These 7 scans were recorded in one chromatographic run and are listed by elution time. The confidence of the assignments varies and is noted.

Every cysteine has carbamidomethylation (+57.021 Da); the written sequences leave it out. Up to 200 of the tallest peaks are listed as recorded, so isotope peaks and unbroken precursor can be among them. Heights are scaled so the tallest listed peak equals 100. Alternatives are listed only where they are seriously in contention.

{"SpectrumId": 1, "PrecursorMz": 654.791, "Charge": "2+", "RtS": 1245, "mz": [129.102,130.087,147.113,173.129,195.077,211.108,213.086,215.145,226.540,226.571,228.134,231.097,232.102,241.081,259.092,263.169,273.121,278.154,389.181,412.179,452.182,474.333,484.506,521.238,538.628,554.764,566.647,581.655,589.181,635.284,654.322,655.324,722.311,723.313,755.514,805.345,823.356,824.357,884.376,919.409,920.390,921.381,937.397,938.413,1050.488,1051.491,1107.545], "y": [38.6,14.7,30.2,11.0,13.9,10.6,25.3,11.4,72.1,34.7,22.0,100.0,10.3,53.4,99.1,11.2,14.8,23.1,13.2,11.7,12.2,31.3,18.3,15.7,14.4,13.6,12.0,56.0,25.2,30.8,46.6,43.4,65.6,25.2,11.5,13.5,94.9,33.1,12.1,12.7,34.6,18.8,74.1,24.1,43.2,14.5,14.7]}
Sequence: EELNTSNNEMK
Confidence in the match: almost certain
Modifications: none; Monoisotopic mass: 1307.5663 Da; Cleavages seen: 8 of 10; Protein: S-layer protein (Ferpe_1923, H9UEM9); Position in protein: 235-245; Measured neutral mass: 1307.567 Da; Stretches of unproven order: N8-E9
Peak assignments:
mz,ion
129.10,y1-H2O
130.09,y1-NH3
147.11,y1
228.13,internal-LN
231.10,a2
232.10,a2 13C
241.08,b2-H2O
259.09,b2
278.15,y2
389.18,y3-H2O
412.18,y7 2+
521.24,y4
635.28,y5
722.31,y6
723.31,y6 13C
805.35,y7-H2O
823.36,y7
824.36,y7 13C
884.38,b8-H2O
919.41,y8-H2O
920.39,y8-NH3
937.40,y8
1050.49,y9
1051.49,y9 13C

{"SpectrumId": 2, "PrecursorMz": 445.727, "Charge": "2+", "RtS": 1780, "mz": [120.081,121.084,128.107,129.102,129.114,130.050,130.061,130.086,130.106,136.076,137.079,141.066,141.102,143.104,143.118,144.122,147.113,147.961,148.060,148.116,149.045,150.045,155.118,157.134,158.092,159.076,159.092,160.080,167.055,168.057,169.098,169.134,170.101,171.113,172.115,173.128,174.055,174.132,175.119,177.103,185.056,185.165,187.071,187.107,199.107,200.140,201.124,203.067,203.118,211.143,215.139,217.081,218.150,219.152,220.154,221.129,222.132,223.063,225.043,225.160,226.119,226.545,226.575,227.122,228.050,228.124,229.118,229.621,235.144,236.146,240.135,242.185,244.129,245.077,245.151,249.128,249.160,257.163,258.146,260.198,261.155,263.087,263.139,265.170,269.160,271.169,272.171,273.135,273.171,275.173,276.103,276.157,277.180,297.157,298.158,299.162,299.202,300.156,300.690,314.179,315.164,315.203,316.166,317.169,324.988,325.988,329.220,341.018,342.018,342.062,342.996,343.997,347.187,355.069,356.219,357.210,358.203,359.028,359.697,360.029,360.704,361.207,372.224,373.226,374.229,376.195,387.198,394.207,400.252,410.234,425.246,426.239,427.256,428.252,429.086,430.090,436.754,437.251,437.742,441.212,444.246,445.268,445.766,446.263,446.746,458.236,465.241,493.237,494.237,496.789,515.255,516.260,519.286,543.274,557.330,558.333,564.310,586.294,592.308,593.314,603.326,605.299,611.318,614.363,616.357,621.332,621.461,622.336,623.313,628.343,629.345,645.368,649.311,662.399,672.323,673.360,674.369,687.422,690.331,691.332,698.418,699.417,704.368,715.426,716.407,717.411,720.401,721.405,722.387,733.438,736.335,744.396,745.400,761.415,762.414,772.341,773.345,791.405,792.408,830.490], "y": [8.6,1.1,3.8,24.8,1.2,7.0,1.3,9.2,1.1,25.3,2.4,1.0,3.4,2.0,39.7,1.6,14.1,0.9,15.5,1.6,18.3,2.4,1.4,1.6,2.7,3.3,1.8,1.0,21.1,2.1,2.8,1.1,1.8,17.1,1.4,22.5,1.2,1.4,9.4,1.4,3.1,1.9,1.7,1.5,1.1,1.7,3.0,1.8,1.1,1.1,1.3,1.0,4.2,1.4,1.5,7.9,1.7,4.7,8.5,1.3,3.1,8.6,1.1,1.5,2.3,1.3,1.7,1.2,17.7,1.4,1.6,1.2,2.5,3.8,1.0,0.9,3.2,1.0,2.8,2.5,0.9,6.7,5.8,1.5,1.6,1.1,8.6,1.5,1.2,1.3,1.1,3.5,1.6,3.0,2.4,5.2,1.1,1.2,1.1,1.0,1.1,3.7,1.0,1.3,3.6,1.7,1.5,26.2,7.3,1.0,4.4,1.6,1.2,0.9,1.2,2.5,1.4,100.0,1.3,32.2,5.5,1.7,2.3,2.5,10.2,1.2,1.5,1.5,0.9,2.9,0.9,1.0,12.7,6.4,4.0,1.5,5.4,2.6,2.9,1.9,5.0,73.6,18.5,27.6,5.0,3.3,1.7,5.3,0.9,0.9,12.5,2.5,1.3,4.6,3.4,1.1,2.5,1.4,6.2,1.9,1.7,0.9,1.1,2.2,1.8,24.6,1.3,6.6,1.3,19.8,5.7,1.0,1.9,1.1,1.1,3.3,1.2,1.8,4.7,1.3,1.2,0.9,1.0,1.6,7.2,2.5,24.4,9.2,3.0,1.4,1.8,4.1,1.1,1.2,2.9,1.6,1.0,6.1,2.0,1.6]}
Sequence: EKGISIDE
Confidence in the match: about even
Measured neutral mass: 889.439 Da
Peak assignments:
mz,ion
130.05,y1-H2O
148.06,y1
240.14,b2-H2O
245.08,y2-H2O
258.15,b2
263.09,y2
297.16,b3-H2O
315.16,b3
400.25,a4
410.23,b4-H2O
428.25,b4
761.42,y7

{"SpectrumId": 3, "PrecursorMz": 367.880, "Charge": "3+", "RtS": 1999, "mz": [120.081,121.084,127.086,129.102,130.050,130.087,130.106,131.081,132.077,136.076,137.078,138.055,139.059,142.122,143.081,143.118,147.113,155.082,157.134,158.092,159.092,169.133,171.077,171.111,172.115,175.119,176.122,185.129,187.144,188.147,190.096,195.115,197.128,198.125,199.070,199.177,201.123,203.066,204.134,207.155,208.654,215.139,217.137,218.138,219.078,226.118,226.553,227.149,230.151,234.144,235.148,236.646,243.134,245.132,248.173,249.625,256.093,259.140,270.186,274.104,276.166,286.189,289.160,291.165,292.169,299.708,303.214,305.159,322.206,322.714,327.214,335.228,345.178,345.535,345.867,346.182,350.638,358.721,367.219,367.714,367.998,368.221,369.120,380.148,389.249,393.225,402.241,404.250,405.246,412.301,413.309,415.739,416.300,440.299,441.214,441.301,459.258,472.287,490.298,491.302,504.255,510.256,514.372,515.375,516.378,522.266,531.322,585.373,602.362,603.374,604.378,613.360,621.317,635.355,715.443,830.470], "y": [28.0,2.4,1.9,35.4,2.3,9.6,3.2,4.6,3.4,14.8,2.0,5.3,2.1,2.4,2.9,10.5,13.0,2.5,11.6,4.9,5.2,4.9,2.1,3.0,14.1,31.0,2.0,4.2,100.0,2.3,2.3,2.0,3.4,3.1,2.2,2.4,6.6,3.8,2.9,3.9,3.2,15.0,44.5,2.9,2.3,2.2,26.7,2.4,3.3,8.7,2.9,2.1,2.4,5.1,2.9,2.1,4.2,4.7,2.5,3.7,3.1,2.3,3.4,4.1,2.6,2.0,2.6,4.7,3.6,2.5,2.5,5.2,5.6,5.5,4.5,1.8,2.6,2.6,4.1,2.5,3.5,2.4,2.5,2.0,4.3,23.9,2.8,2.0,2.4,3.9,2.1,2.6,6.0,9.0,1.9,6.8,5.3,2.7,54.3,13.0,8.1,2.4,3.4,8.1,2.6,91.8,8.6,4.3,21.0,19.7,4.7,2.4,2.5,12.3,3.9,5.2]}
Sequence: LASDIADLKR
Confidence in the match: highly likely
Modifications: none; Monoisotopic mass: 1100.6190 Da; Cleavages seen: 8 of 9; Protein: Formate--tetrahydrofolate ligase (fhs, H9UD42); Position in protein: 210-219; Measured neutral mass: 1100.618 Da; Stretches of unproven order: L1-A2
Peak assignments:
mz,ion
157.13,a2
158.09,y1-NH3
175.12,y1
176.12,y1 13C
185.13,b2
208.65,y3 2+
286.19,y2-NH3
303.21,y2
415.74,y7 2+
416.30,y3
459.26,y8 2+
531.32,y4
602.36,y5
715.44,y6
830.47,y7

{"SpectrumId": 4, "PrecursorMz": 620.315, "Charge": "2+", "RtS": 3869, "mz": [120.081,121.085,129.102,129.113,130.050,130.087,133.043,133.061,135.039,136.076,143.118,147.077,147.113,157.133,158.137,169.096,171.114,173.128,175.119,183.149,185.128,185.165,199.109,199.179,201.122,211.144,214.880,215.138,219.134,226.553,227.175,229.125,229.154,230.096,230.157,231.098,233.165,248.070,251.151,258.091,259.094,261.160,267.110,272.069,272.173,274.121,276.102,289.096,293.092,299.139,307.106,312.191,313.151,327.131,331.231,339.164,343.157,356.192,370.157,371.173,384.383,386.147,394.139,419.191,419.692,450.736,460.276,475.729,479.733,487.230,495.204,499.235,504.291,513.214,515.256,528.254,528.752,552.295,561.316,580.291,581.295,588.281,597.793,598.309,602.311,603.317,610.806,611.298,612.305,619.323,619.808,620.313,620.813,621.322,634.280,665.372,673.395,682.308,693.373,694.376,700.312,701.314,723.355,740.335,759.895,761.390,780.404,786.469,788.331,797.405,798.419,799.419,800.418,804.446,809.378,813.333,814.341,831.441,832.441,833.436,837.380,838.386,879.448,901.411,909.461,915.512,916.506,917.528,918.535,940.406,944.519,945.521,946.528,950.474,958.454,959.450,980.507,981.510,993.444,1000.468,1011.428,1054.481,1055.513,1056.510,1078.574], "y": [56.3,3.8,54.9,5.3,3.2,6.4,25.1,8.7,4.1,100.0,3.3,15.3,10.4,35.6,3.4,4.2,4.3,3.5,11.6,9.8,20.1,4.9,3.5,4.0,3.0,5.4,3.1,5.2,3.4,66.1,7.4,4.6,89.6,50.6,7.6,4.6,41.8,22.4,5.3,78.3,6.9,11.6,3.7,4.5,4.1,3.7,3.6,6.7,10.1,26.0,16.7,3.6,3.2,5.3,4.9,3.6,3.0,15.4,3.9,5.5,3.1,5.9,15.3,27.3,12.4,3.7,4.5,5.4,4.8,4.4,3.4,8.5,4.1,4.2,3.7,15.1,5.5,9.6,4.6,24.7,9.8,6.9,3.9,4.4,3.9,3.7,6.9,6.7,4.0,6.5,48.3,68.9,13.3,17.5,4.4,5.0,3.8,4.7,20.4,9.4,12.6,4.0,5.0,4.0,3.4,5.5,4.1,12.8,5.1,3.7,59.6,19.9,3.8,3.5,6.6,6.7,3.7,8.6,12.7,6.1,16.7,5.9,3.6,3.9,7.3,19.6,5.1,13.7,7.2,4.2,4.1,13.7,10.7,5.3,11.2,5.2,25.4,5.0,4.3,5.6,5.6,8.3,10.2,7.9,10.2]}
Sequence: LAPCPLTMHIS
Confidence in the match: more likely than not
Measured neutral mass: 1238.615 Da
Peak assignments:
mz,ion
133.04,immonium C(cam)
157.13,a2
158.14,a2 13C
185.13,b2
201.12,y2-H2O
219.13,y2
356.19,y3
479.73,y8 2+
487.23,y4
528.25,y9 2+
528.75,y9 2+ 13C
588.28,y5
620.31,p 2+
620.81,p 2+ 13C
780.40,y7-H2O
798.42,y7
799.42,y7 13C
800.42,y7 13C2
958.45,y8
959.45,y8 13C
1055.51,y9
1056.51,y9 13C

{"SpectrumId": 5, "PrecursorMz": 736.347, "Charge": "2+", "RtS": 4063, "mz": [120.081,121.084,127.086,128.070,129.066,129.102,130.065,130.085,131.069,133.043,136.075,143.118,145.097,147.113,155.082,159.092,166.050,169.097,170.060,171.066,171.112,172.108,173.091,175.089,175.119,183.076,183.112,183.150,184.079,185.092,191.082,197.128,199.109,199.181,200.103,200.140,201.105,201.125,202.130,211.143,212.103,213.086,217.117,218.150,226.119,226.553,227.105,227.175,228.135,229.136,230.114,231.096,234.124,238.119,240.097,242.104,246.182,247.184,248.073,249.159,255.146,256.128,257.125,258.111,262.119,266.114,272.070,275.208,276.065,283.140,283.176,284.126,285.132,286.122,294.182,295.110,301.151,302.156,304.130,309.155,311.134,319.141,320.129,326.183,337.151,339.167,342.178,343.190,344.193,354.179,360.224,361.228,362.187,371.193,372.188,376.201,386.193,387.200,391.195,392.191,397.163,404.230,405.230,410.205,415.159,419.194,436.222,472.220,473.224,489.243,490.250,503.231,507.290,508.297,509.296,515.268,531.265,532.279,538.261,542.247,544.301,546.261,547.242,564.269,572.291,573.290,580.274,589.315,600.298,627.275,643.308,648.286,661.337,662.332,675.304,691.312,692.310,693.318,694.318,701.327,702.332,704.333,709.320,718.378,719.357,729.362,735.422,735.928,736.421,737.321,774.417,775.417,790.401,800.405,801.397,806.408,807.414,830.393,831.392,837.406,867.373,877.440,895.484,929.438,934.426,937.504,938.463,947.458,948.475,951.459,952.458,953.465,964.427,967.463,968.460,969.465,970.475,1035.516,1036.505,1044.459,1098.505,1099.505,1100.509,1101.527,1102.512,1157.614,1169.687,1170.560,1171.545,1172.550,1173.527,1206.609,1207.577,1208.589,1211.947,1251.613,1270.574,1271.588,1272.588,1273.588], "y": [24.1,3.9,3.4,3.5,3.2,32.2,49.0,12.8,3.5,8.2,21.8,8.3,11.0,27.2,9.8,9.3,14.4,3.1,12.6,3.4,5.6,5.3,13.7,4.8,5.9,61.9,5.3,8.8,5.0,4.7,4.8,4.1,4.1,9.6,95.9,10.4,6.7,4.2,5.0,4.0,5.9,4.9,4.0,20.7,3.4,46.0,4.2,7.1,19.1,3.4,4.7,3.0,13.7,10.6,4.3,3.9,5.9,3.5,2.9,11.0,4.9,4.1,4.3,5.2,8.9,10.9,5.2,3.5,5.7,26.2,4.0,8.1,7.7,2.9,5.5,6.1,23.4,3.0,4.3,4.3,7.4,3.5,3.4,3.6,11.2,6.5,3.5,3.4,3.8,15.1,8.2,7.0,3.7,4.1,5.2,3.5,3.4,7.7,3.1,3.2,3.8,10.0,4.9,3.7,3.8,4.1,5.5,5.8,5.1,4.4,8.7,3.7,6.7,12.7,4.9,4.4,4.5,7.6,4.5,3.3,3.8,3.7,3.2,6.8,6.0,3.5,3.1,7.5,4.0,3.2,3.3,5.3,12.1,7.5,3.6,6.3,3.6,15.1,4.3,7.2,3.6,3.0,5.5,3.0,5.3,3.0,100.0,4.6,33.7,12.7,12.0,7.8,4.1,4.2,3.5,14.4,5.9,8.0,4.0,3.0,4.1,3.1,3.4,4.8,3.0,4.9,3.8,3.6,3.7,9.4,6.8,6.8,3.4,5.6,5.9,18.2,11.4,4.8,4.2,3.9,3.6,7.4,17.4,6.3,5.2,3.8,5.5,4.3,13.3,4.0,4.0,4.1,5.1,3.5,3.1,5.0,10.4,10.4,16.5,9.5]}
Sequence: AQTAMYIEQW(diox)AK
Confidence in the match: more likely than not
Measured neutral mass: 1470.679 Da
Peak assignments:
mz,ion
129.10,y1-H2O
130.09,y1-NH3
136.08,immonium Y
147.11,y1
159.09,immonium W
172.11,a2
183.08,b2-NH3
184.08,b2-NH3 13C
200.10,b2
200.14,y2-H2O
201.11,b2 13C
201.13,y2-NH3
218.15,y2
283.14,b3-H2O
284.13,b3-NH3
286.12,internal-TAM-H2O
301.15,b3
302.16,b3 13C
304.13,internal-TAM
344.19,a4
354.18,b4-H2O
371.19,internal-IEQ
372.19,b4
419.19,y3-NH3
436.22,y3
503.23,b5
542.25,y8-NH3 2+
547.24,y4-NH3
564.27,y4
648.29,b6-H2O
675.30,y5-H2O
693.32,y5
694.32,y5 13C
806.41,y6
807.41,y6 13C
951.46,y7-H2O
952.46,y7-H2O 13C
953.47,y7-H2O 13C2
969.47,y7
970.48,y7 13C
1100.51,y8
1171.55,y9
1172.55,y9 13C
1272.59,y10
1273.59,y10 13C

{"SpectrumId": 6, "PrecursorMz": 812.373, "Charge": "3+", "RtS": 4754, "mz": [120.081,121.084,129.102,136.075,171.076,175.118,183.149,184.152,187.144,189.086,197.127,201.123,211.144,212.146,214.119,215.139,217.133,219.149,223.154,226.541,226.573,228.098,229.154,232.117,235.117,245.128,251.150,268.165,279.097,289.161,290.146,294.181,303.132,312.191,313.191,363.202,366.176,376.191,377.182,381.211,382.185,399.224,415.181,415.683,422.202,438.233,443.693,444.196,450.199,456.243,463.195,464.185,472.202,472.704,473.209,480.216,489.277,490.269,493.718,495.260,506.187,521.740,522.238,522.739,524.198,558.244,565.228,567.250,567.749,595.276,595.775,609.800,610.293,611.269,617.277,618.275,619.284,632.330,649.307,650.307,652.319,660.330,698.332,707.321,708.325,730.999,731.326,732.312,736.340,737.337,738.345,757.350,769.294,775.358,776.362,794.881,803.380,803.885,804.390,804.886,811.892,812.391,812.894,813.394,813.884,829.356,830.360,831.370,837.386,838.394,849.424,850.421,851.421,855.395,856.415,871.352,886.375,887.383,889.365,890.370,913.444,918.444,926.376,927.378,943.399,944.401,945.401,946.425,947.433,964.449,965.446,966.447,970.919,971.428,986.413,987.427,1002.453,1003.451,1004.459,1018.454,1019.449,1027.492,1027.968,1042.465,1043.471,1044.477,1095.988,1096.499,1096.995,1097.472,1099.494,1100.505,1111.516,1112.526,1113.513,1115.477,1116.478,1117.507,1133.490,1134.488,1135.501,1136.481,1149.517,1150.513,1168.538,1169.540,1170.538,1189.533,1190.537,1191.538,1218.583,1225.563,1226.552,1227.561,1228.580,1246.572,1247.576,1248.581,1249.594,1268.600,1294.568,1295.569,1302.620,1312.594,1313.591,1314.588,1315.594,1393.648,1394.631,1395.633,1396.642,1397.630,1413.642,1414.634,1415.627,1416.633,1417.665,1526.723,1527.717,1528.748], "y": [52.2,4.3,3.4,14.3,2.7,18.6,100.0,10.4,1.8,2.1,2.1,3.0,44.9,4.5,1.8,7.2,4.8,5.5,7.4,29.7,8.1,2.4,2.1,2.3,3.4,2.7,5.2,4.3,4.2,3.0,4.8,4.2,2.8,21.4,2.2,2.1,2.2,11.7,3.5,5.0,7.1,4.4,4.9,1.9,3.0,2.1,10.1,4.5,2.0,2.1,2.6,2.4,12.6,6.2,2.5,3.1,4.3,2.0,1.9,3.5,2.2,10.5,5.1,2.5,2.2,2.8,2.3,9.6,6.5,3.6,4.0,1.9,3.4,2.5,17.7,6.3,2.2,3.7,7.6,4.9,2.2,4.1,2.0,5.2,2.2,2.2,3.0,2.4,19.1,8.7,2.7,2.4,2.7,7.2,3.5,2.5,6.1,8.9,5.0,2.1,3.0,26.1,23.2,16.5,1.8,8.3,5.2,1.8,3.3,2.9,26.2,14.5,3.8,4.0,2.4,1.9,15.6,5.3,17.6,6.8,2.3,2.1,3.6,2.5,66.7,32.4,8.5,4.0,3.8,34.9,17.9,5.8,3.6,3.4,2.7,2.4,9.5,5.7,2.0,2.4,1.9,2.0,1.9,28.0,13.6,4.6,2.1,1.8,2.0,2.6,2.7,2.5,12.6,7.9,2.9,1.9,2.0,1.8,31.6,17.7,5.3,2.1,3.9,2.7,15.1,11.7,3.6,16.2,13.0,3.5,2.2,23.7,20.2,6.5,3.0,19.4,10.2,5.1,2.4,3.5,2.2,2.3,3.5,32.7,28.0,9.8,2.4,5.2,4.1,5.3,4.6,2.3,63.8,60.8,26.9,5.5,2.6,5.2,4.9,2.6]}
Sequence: FPHIDSGTYDIFVGGPDHW(kyn)DR
Confidence in the match: highly likely
Modifications: oxidation to kynurenine on W19; Monoisotopic mass: 2434.0978 Da; Cleavages seen: 17 of 20; Protein: Fervidolysin (fls, Q93LQ6); Position in protein: 518-538; Measured neutral mass: 2434.097 Da; Stretches of unproven order: F1-P2, S6-T8
Peak assignments:
mz,ion
120.08,immonium F
121.08,immonium F 13C
136.08,immonium Y
175.12,y1
214.12,internal-VGG
217.13,a2
223.15,internal-HI-CO
235.12,internal-PH
245.13,b2
251.15,internal-HI
279.10,internal-YD
290.15,y2
366.18,internal-HID
382.19,b3
415.18,y6 2+
415.68,y6 2+ 13C
443.69,y7 2+
444.20,y7 2+ 13C
463.20,y3-NH3
472.20,y8 2+
472.70,y8 2+ 13C
473.21,y8 2+ 13C2
480.22,y3
521.74,y9 2+
522.24,y9 2+ 13C
522.74,y9 2+ 13C2
558.24,b10-H2O 2+
567.25,b10 2+
567.75,b10 2+ 13C
595.28,y10 2+
595.78,y10 2+ 13C
610.29,b5
617.28,y4
618.28,y4 13C
619.28,y4 13C2
731.00,y19 3+
732.31,y5
736.34,b7-H2O
737.34,b7-H2O 13C
738.35,b7-H2O 13C2
775.36,b14 2+
794.88,b15-H2O 2+
803.89,b15 2+
804.39,b15 2+ 13C
804.89,b15 2+ 13C2
829.36,y6
830.36,y6 13C
831.37,y6 13C2
837.39,b8-H2O
838.39,b8-H2O 13C
855.40,b8
886.38,y7
887.38,y7 13C
926.38,y8-NH3
927.38,y8-NH3 13C
943.40,y8
944.40,y8 13C
945.40,y8 13C2
970.92,y17 2+
971.43,y17 2+ 13C
1018.45,b9
1019.45,b9 13C
1042.47,y9
1043.47,y9 13C
1044.48,y9 13C2
1095.99,y19 2+
1096.50,y19 2+ 13C
1097.00,y19 2+ 13C2
1115.48,b10-H2O
1116.48,b10-H2O 13C
1133.49,b10
1134.49,b10 13C
1135.50,b10 13C2
1189.53,y10
1190.54,y10 13C
1191.54,y10 13C2
1218.58,a11
1246.57,b11
1247.58,b11 13C
1248.58,b11 13C2
1249.59,b11 13C3
1302.62,y11
1393.65,b12
1417.67,y12

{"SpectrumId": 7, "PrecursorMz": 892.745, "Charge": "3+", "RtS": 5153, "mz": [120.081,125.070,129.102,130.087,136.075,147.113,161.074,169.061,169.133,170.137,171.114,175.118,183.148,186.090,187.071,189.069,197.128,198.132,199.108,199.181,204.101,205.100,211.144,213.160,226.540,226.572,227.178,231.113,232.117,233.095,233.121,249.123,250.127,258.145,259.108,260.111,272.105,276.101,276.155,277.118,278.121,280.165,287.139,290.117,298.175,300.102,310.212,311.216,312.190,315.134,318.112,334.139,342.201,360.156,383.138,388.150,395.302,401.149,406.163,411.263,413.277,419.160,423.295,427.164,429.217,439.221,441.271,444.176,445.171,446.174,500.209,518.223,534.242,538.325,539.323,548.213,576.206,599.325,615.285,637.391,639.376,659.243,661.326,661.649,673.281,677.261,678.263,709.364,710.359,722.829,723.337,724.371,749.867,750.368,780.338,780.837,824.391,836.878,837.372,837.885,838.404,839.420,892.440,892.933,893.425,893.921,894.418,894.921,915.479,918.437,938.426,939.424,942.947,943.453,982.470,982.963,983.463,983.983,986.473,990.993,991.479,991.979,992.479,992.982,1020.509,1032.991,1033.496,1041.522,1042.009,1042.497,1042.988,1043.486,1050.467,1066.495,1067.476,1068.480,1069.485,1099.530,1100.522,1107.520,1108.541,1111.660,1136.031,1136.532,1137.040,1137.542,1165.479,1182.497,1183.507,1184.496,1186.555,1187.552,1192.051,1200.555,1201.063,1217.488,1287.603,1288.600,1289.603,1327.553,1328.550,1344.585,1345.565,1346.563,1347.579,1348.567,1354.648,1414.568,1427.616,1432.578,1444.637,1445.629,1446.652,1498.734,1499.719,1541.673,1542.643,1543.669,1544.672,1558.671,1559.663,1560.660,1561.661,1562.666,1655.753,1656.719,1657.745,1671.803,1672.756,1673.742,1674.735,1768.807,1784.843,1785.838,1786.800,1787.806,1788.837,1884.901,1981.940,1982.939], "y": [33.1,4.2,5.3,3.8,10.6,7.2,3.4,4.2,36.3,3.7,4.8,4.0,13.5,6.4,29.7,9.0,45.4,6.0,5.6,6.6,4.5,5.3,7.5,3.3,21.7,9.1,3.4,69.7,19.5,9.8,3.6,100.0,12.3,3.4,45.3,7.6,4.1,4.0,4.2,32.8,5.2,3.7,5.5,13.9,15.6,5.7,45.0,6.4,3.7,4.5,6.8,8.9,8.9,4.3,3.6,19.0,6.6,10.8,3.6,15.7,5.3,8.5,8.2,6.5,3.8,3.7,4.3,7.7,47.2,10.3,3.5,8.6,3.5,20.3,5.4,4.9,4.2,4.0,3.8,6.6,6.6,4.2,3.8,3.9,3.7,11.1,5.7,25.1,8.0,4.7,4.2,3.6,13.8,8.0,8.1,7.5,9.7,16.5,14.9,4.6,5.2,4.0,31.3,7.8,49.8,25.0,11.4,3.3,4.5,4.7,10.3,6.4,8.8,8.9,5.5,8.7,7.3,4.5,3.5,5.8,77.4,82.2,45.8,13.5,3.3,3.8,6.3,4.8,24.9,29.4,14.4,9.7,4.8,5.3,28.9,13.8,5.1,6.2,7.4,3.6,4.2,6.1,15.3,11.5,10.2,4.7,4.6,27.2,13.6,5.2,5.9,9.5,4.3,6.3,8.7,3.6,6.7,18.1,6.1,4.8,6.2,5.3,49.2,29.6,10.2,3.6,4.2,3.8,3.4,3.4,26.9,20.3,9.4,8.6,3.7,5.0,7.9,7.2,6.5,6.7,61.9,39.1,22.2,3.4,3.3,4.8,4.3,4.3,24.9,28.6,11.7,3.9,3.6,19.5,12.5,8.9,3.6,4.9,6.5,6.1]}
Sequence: EFEGMTPVLIDVYDQ(deam)NDNRYEK
Confidence in the match: more likely than not
Runners-up: EFEGMTPVLIDVYDQN(deam)DNRYEK [less likely]
These differ only in where the modification sits.
Protein: Uncharacterized protein (Ferpe_1343, H9UD27); Position in protein: 479-500; Measured neutral mass: 2675.213 Da
Peak assignments (first sequence):
mz,ion
120.08,immonium F
129.10,y1-H2O
130.09,y1-NH3
136.08,immonium Y
147.11,y1
161.07,internal-GM-CO
169.06,internal-EG-H2O
169.13,internal-PV-CO
170.14,internal-PV-CO 13C
171.11,internal-TP-CO
187.07,internal-EG
189.07,internal-GM
197.13,internal-PV
198.13,internal-PV 13C
199.11,internal-TP
199.18,internal-LI-CO
205.10,internal-MT-CO
213.16,internal-VL
227.18,internal-LI
233.10,internal-MT
249.12,a2
250.13,a2 13C
258.15,y2-H2O
259.11,b2-H2O
260.11,b2-H2O 13C
272.11,internal-GMT-H2O
276.16,y2
277.12,b2
278.12,b2 13C
280.17,internal-TPV-H2O
290.12,internal-GMT
298.18,internal-TPV
300.10,internal-EGM-H2O
310.21,internal-PVL
311.22,internal-PVL 13C
318.11,internal-EGM
334.14,internal-FEG
342.20,internal-LID
388.15,b3-H2O
406.16,b3
411.26,internal-TPVL
419.16,internal-EGMT
423.30,internal-PVLI
429.22,internal-MTPV
439.22,y3
441.27,internal-VLID
445.17,b4-H2O
446.17,b4-H2O 13C
534.24,y8 2+
538.33,internal-PVLID
539.32,internal-PVLID 13C
637.39,internal-PVLIDV
673.28,y10 2+
677.26,b6-H2O
678.26,b6-H2O 13C
709.36,y5
722.83,y11 2+
723.34,y11 2+ 13C
780.34,y12 2+
780.84,y12 2+ 13C
824.39,y6
836.88,y13 2+
837.37,y13 2+ 13C
938.43,y7
939.42,y7 13C
942.95,y15 2+
943.45,y15 2+ 13C
982.47,y16-H2O 2+
982.96,y16-NH3 2+
983.46,y16-NH3 2+ 13C
986.47,b9-H2O
991.48,y16 2+
991.98,y16 2+ 13C
992.48,y16 2+ 13C2
992.98,y16 2+ 13C3
1032.99,y17-H2O 2+
1033.50,y17-NH3 2+
1042.01,y17 2+
1067.48,y8
1068.48,y8 13C
1069.49,y8 13C2
1107.52,y18 2+
1136.03,y19 2+
1136.53,y19 2+ 13C
1137.04,y19 2+ 13C2
1137.54,y19 2+ 13C3
1165.48,y9-NH3
1182.50,y9
1183.51,y9 13C
1200.56,y20 2+
1201.06,y20 2+ 13C
1327.55,y10-H2O
1328.55,y10-NH3
1345.57,y10
1346.56,y10 13C
1427.62,y11-NH3
1444.64,y11
1445.63,y11 13C
1542.64,y12-NH3
1559.66,y12
1560.66,y12 13C
1561.66,y12 13C2
1562.67,y12 13C3
1672.76,y13
1768.81,y14-NH3
1785.84,y14
1884.90,y15
1981.94,y16
1982.94,y16 13C

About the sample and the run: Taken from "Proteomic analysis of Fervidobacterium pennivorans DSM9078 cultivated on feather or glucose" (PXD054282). Sample origin: Fervidobacterium pennivorans DSM 9078. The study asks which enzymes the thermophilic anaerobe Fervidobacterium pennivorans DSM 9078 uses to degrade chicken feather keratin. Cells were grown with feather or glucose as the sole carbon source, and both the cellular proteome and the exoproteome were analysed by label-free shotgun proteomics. Sample details: strain: DSM 9078; genome: CP003260. enzyme=trypsin. Mass spectrometer: Orbitrap Exploris 480.